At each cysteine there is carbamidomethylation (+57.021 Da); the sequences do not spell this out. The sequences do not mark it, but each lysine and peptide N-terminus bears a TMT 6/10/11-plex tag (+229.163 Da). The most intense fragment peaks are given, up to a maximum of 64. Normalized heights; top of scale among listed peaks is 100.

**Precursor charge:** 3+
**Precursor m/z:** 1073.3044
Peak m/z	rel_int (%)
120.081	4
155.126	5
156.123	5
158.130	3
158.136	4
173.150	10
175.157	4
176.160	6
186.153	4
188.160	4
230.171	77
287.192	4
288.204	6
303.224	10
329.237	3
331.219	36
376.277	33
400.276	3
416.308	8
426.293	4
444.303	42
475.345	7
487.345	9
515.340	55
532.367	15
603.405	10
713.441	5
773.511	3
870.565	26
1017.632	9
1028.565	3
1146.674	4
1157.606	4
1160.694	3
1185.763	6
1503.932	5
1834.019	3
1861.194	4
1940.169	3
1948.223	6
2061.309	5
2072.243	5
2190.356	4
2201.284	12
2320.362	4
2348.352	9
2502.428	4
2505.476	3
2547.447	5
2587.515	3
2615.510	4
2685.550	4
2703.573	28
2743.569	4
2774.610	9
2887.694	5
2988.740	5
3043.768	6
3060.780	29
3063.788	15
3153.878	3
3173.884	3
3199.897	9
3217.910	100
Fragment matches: [(376.277, "y1 +K"), (475.345, "y2 +V"), (532.367, "y3 +G"), (603.405, "y4 +A"), (773.511, "y6 +GL"), (870.565, "y7 +P"), (1017.632, "y8 +F"), (1146.674, "y9 +E"), (1503.932, "y10 +K"), (1861.194, "y11 +K"), (1948.223, "y12 +S"), (2061.309, "y13 +L"), (2190.356, "y14 +E"), (2505.476, "y16 +WE"), (2703.573, "y18 +PT"), (2774.610, "y19 +A"), (2887.694, "y20 +L"), (331.219, "b1 +T"), (444.303, "b2 +L"), (515.340, "b3 +A"), (713.441, "b5 +PT"), (1028.565, "b7 +WE"), (1157.606, "b8 +E"), (2072.243, "b12"), (2201.284, "b13 +E"), (2348.352, "b14 +F"), (2502.428, "b16 +PG"), (2615.510, "b17 +L"), (2743.569, "b19 +AG"), (2685.550, "y18-H2O"), (426.293, "b2-H2O"), (303.224, "a1"), (416.308, "a2"), (487.345, "a3"), (2320.362, "a14"), (2587.515, "a17"), (3217.910, "prec"), (120.081, "imm F"), (230.171, "cleaved tag")]
First choice: TLAPTWEELSKKEFPGLAGVK
Est. probability: 0.99
PTMs: only the fixed ones | Formula: C139[13C]16H249N29[15N]4O39 | Explained intensity: 79% | Source protein: Thioredoxin domain-containing protein 5 (TXNDC5, Q8NBS9) | Protein positions: 355-375 | Residues whose order the peaks leave open: P4-T5, W6-E7

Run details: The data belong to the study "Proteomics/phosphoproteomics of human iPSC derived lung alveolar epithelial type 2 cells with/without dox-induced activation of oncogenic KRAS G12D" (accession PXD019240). Organism(s): Homo sapiens. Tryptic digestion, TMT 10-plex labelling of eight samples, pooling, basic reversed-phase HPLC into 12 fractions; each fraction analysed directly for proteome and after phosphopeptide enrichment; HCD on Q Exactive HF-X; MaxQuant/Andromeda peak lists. Recorded for this sample: strain: iPSC line with NKX2-1 GFP and SFTPC tdTomato reporters; material: iPSC-derived alveolar epithelial type 2 cells; genotype: doxycycline-inducible KRAS G12D in AAVS1; extract: whole proteome; tmt mix: doxycycline vs vehicle. The protease here was trypsin. Mass spectrometer: Q Exactive HF-X. The software merged each recognised isotope cluster into one peak at charge 1.